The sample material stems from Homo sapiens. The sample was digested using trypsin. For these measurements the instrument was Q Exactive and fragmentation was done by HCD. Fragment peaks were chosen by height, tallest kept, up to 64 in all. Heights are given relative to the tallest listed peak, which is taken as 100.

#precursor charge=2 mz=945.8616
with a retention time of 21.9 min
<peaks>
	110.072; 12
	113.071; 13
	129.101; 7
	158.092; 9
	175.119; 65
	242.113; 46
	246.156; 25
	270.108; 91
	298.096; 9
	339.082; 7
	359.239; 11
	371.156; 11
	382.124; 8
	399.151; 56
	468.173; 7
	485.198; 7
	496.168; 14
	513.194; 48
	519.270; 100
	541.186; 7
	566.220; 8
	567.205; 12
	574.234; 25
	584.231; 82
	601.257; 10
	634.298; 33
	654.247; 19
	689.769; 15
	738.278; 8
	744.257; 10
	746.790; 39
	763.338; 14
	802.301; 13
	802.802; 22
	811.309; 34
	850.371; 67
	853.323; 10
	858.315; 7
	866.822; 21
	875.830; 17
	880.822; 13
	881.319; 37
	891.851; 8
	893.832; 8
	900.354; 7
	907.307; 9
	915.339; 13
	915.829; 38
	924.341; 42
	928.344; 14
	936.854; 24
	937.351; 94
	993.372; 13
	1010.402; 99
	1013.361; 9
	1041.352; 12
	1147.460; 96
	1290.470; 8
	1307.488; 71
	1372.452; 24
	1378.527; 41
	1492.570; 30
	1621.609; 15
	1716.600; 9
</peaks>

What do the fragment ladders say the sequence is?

With a charge of 2+, the precursor at m/z 945.8616 amounts to 1889.709 Da as a neutral molecule.

y series, read from the C-terminus, starting from water plus a proton (19.018):
y1 175.119: +156.101 = R
y2 246.156: +71.037 = A
y3 359.239: +113.083 = L/I
y4 519.270: +160.031 = C(+57.02)
y5 634.298: +115.028 = D
y6 763.338: +129.040 = E
y7 850.371: +87.033 = S
y8 1010.402: +160.031 = C(+57.02)
y9 1147.460: +137.058 = H
y10 1307.488: +160.028 = C(+57.02)
y11 1378.527: +71.039 = A
y12 1492.570: +114.043 = N
y13 1621.609: +129.039 = E
From the final y ion to the full peptide (MH+): 269.11 = an unresolved gap

b ions in order from the N-terminus, measured from a proton (1.007):
b 270.108: +269.101 = an unresolved gap
b 399.151: +129.043 = E
b 513.194: +114.043 = N
b 584.231: +71.037 = A
b 744.257: +160.026 = C(+57.02)
b 881.319: +137.062 = H
b 1041.352: +160.033 = C(+57.02)
b 1372.452: +331.100 = an unresolved gap
b 1716.600: +344.148 = an unresolved gap
The gap from the last b ion to the whole peptide (MH+, less water) is 156.11, which corresponds to R

From these steps alone: [269.101 Da]ENAC(+57.02)HC(+57.02)SEDC(+57.02)LAR. Mass does not tell L from I, so L stands for either.

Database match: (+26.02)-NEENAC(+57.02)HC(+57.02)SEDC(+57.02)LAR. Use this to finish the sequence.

(+26.02)-NE weighs 269.101, for the gap of 269.101.
Its calculated mass is 1889.709 Da, and the precursor gives 1889.709.

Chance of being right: 0.85
Fragment assignments: 175.119 y1, 246.156 y2, 359.239 y3, 519.270 y4, 634.298 y5, 763.338 y6, 850.371 y7, 1010.402 y8, 1147.460 y9, 574.234 y9++, 1307.488 y10, 654.247 y10++, 1378.527 y11, 689.769 y11++, 1492.570 y12, 746.790 y12++, 1621.609 y13, 811.309 y13++, 875.830 y14++, 270.108 b2, 399.151 b3, 513.194 b4, 584.231 b5, 744.257 b6, 881.319 b7, 1041.352 b8, 1372.452 b11, 1716.600 b14, 158.092 y1-NH3, 993.372 y8-NH3, 1290.470 y10-NH3, 738.278 y12-NH3++, 802.301 y13-H2O++, 802.802 y13-NH3++, 866.822 y14-H2O++, 382.124 b3-NH3, 496.168 b4-NH3, 566.220 b5-H2O, 567.205 b5-NH3, 113.071 a1, 242.113 a2, 371.156 a3, 485.198 a4, 853.323 a7, 1013.361 a8, 936.854 p-H2O++, 937.351 p-NH3++, 298.096 int(C(+57.02)H), 110.072 imm(H)